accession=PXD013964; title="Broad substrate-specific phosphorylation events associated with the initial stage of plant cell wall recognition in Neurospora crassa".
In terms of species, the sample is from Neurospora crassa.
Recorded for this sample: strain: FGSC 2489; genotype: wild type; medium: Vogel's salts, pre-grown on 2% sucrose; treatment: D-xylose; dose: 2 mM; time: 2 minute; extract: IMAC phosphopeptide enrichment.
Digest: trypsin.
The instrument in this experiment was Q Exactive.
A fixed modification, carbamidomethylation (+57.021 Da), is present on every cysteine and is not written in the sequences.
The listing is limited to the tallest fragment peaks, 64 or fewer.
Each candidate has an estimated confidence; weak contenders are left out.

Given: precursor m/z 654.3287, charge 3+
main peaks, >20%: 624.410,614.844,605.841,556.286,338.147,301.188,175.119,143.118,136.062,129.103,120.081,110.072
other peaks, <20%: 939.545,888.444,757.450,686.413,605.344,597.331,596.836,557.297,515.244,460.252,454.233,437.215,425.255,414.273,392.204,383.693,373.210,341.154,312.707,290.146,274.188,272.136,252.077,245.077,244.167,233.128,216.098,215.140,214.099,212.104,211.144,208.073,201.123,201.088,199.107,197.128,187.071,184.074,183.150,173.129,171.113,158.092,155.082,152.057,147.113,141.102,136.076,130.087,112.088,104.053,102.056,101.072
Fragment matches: y1 +K 147.11, y2 +P 244.17, y3 +G 301.19, y4 +I 414.27, y6 +PI 624.41, y6++ 312.71, b5 515.24, y1-H2O 129.10, y1-NH3 130.09, y8-NH3++ 425.26, Q immonium 101.07, E immonium 102.06
Shortlist:
1) GDKDVQS[Phospho]VADELPIIGPK | 90%
Formula: C82H138N21O32P; Mass error: +4.5 ppm; Protein's organism: Neurospora crassa; Order taken from the database: G1-V5, Q6-L12, P13-I14